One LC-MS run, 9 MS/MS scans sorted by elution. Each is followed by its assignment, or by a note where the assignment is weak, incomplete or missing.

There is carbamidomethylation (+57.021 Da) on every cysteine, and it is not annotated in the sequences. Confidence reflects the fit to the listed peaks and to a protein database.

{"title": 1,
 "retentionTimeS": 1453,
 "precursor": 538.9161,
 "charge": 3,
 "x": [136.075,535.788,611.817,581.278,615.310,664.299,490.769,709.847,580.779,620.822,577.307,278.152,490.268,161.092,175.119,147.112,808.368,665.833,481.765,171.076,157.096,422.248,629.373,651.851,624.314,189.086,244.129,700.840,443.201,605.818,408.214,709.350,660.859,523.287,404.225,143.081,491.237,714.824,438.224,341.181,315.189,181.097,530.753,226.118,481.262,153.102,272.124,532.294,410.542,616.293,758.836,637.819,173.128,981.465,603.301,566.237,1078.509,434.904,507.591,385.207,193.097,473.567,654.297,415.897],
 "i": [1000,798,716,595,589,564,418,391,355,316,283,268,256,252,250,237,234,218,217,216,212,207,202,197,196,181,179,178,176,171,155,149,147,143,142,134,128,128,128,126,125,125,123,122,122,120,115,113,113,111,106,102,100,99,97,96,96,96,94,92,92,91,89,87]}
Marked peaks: [(157.096, "b2"), (175.119, "y1"), (226.118, "b3-H2O"), (244.129, "b3"), (315.189, "y5++"), (404.225, "y3"), (490.268, "y9-H3PO4++"), (580.779, "y10-H3PO4++"), (629.373, "y5"), (709.350, "y13-H3PO4++")]
Peptide: VGSLT(+79.97)PPSS(+79.97)PKTQR
Conf.: more likely than not
Close rivals: VGSLT(+79.97)PPS(+79.97)SPKTQR, less likely

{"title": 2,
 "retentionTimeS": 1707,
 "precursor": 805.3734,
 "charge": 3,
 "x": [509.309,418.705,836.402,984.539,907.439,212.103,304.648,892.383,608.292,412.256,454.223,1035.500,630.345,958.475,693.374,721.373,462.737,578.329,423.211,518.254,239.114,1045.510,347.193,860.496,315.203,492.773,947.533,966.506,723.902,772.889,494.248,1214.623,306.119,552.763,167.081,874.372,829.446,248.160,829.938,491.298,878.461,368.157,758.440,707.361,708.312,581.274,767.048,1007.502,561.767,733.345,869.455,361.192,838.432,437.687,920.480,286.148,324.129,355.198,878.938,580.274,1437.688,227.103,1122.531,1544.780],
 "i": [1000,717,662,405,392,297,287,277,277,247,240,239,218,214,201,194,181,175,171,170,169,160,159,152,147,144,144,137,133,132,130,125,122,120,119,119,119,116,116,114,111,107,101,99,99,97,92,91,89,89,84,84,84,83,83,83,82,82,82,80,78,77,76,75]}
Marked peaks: [(239.114, "b2"), (248.160, "y2"), (368.157, "b3"), (492.773, "y9++"), (630.345, "y6"), (758.440, "y7"), (869.455, "y16-H3PO4++"), (892.383, "b8-H3PO4"), (984.539, "y9"), (1214.623, "y11")]
Peptide: HTEPNETT(+79.97)PLTEPEKGPVETK
Conf.: more likely than not
Close rivals: HTEPNET(+79.97)TPLTEPEKGPVETK, less likely

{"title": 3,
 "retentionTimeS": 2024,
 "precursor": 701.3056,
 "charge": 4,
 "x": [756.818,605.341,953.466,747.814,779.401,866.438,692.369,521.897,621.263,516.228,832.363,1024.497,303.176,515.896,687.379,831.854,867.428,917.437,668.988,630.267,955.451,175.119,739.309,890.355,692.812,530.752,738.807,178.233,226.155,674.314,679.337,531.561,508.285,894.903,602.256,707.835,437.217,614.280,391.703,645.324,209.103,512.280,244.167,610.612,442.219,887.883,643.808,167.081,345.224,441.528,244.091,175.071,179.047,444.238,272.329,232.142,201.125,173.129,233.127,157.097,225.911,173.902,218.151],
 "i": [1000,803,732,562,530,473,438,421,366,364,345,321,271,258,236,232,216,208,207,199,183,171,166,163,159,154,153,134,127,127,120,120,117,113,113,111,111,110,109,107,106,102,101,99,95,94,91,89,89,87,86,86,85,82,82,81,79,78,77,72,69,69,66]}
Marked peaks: [(175.071, "int. SS"), (175.119, "y1"), (209.103, "int. AH"), (232.142, "y2"), (244.091, "int. GGE"), (303.176, "y5++"), (345.224, "y3"), (437.217, "b4"), (508.285, "y4"), (605.341, "y5"), (621.263, "b13-H2O++"), (630.267, "b13++"), (692.369, "y6"), (756.818, "b16-H3PO4++"), (779.401, "y7"), (866.438, "y8"), (953.466, "y9"), (1024.497, "y10")]
Peptide: ELGHCGGEAHGPGPSS(+79.97)PAASSSSPYLGR
Conf.: more likely than not
Close rivals: ELGHCGGEAHGPGPS(+79.97)SPAASSSSPYLGR, less likely

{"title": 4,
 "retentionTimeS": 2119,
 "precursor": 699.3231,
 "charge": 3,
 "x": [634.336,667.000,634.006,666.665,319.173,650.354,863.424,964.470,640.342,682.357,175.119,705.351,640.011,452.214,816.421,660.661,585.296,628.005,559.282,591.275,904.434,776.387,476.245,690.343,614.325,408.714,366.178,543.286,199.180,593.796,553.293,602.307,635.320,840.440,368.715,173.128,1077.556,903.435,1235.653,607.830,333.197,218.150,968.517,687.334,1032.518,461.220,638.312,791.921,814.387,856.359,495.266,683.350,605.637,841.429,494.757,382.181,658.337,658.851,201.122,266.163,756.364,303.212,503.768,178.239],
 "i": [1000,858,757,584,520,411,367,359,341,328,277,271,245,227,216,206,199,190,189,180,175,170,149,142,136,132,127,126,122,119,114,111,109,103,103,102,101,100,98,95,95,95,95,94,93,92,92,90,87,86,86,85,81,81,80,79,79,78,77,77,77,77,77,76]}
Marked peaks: [(173.128, "a2"), (175.119, "y1"), (201.122, "b2"), (319.173, "y3"), (382.181, "b6-H2O++"), (461.220, "b8-H3PO4++"), (666.665, "p-H3PO4+++"), (667.000, "p-H3PO4+++ isotope"), (687.334, "y7-H2O"), (705.351, "y7"), (776.387, "y8"), (863.424, "y9"), (964.470, "y10"), (1077.556, "y11")]
Peptide: LSRS(+79.97)RTAS(+79.97)LTSAASIDGSR
Conf.: less likely
Close rivals: LSRS(+79.97)RT(+79.97)ASLTSAASIDGSR, less likely; LSRSRT(+79.97)AS(+79.97)LTSAASIDGSR, less likely; LS(+79.97)RS(+79.97)RTASLTSAASIDGSR, less likely

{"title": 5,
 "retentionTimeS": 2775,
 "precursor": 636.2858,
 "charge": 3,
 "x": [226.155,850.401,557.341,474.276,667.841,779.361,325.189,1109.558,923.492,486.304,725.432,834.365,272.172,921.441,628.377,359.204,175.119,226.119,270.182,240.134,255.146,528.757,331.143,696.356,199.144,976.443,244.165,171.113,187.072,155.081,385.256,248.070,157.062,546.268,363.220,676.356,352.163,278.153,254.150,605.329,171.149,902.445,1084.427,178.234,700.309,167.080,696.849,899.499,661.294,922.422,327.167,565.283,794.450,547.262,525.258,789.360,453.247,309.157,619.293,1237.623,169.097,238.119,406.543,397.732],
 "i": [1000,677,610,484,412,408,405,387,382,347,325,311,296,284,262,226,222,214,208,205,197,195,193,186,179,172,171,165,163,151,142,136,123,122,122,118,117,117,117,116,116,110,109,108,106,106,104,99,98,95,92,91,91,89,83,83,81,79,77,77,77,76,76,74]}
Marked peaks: [(171.113, "b2"), (175.119, "y1"), (226.119, "int. PGA"), (240.134, "int. PAA"), (255.146, "y2-NH3"), (272.172, "y2"), (331.143, "b3"), (363.220, "y7++"), (385.256, "y3"), (397.732, "y8-H3PO4++"), (486.304, "y4"), (557.341, "y5"), (628.377, "y6"), (667.841, "y14-H3PO4++"), (696.356, "y15-H3PO4++"), (700.309, "b8"), (725.432, "y7"), (794.450, "y8-H3PO4"), (923.492, "y9-H3PO4"), (1109.558, "y11-H3PO4"), (1237.623, "y13-H3PO4")]
Peptide: GLCSGPGAGEES(+79.97)PAATLPR
Conf.: almost certain

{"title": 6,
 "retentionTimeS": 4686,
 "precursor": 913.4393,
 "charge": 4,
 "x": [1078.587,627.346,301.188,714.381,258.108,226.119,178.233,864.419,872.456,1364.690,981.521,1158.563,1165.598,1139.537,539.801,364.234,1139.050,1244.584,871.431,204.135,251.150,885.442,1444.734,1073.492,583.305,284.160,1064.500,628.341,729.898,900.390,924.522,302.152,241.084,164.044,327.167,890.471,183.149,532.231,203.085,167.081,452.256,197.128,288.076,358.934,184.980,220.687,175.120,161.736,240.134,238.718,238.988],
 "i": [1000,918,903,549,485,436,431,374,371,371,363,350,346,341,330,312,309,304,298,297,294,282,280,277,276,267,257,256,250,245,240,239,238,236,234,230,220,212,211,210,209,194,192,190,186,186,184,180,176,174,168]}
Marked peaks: [(197.128, "int. PV"), (203.085, "b2"), (204.135, "y2"), (226.119, "int. PGA"), (284.160, "y3-NH3"), (301.188, "y3"), (302.152, "b3"), (327.167, "int. PGAT"), (539.801, "y12++"), (583.305, "y13++"), (627.346, "y7"), (714.381, "y8"), (729.898, "y16++"), (924.522, "y10"), (981.521, "y11"), (1073.492, "b11"), (1078.587, "y12"), (1165.598, "y13")]
Peptide: AMVADNSVGDIES(+79.97)PVTPSTPGSPPVSPGPLSPGATPGK
Conf.: about even
Close rivals: AMVADNSVGDIESPVT(+79.97)PSTPGSPPVSPGPLSPGATPGK, less likely; AMVADNSVGDIESPVTPSTPGS(+79.97)PPVSPGPLSPGATPGK, less likely; AMVADNSVGDIESPVTPST(+79.97)PGSPPVSPGPLSPGATPGK, less likely

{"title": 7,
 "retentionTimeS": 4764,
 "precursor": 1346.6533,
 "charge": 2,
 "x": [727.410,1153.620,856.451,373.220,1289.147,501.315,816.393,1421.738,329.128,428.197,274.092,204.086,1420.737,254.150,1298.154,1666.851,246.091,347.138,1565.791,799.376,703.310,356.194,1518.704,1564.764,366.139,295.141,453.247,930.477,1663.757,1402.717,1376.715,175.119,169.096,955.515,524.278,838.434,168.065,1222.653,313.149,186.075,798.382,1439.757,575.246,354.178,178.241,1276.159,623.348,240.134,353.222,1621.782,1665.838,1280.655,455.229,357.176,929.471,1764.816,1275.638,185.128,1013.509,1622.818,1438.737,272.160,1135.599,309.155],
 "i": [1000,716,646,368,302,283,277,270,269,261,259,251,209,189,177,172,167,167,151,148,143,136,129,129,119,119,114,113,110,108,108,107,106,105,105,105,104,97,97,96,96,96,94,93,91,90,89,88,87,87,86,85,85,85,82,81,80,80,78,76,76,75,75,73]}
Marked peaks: [(175.119, "y1"), (246.091, "b2"), (254.150, "int. LTG-H2O"), (272.160, "int. LTG"), (329.128, "b3-H2O"), (347.138, "b3"), (356.194, "y3-NH3"), (357.176, "int. VEQ"), (373.220, "y3"), (428.197, "b4-H2O"), (501.315, "y4"), (575.246, "b5"), (703.310, "b6"), (727.410, "y6"), (798.382, "b7-H2O"), (816.393, "b7"), (838.434, "y7-H2O"), (856.451, "y7"), (929.471, "b8"), (955.515, "y8"), (1013.509, "b9-NH3"), (1135.599, "y10-H2O"), (1153.620, "y10"), (1222.653, "y11-H3PO4"), (1420.737, "y13-H3PO4"), (1421.738, "y13-H3PO4 isotope"), (1518.704, "y13"), (1665.838, "y16-H3PO4"), (1666.851, "y16-H3PO4 isotope")]
Peptide: NMTVEQLLTGSPTS(+79.97)PTVEPEKPTR
Conf.: highly likely

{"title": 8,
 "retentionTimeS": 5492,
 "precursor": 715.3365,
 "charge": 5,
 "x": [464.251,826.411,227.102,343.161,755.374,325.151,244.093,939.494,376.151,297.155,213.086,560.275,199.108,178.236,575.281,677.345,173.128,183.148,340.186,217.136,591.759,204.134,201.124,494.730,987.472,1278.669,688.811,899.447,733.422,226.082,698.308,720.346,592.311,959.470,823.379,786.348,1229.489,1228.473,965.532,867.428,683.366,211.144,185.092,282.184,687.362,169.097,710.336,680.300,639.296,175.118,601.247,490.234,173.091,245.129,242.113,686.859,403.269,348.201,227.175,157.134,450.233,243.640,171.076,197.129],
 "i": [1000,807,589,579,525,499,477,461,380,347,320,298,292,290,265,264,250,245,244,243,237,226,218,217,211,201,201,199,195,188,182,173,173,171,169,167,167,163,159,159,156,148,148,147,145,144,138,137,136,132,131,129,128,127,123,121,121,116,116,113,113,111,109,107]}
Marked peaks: [(204.134, "y2"), (226.082, "b2-H2O"), (242.113, "int. PGS"), (244.093, "b2"), (282.184, "int. IAP"), (325.151, "b3-H2O"), (340.186, "int. PEI"), (343.161, "b3"), (376.151, "int. PDY"), (464.251, "y4"), (490.234, "b4"), (560.275, "int. PDYIA"), (575.281, "y5-NH3"), (592.311, "y5"), (755.374, "y6"), (826.411, "y7"), (939.494, "y8"), (1278.669, "y11")]
Peptide: ENVFPGSTTRTFCGT(+79.97)PDYIAPEIIAYQPYGK
Conf.: less likely
Close rivals: ENVFPGSTTRTFCGTPDY(+79.97)IAPEIIAYQPYGK, less likely; ENVFPGS(+79.97)TTRTFCGTPDYIAPEIIAYQPYGK, less likely; ENVFPGST(+79.97)TRTFCGTPDYIAPEIIAYQPYGK, less likely

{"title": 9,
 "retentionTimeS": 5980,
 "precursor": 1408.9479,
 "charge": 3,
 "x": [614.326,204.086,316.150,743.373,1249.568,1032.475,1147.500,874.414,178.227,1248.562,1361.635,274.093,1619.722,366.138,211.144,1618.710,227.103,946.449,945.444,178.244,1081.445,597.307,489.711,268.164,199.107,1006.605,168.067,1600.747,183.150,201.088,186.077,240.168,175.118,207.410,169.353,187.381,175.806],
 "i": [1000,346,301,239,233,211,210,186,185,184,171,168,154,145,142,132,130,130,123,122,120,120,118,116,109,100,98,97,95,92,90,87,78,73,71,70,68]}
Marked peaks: [(175.118, "y1"), (199.107, "int. PT"), (227.103, "int. EP"), (268.164, "int. PAV"), (597.307, "y6-NH3"), (614.326, "y6"), (743.373, "y7"), (874.414, "y8"), (945.444, "y9"), (946.449, "y9 isotope"), (1032.475, "y10"), (1147.500, "y11"), (1248.562, "y12"), (1249.568, "y12 isotope"), (1361.635, "y13"), (1600.747, "y15-H2O")]
Peptide: DVAGAS(+79.97)WGNVSGEEEEEEDGPAVLVEQLTDSAMEPTGPSR
Conf.: about even
Close rivals: DVAGASWGNVS(+79.97)GEEEEEEDGPAVLVEQLTDSAMEPTGPSR, less likely

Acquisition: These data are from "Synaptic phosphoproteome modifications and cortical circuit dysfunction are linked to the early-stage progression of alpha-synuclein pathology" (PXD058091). Material from Mus musculus was analysed. Cortex homogenized in ammonium bicarbonate with inhibitors, acetone precipitated, reduced/alkylated (iodoethanol), barocycler trypsin digestion, C18 desalting, PolyMAC phosphopeptide enrichment; nanoLC C18 160-min gradient, Orbitrap Fusion Lumos DDA HCD. Conditions of this sample: strain: C57; material: sensorimotor cortex homogenate; treatment: alpha-synuclein preformed fibrils; time: 3 months post-injection; extract: phosphopeptide enrichment (PolyMAC). Digest: trypsin. Fragmentation: HCD; instrument: Orbitrap Fusion Lumos.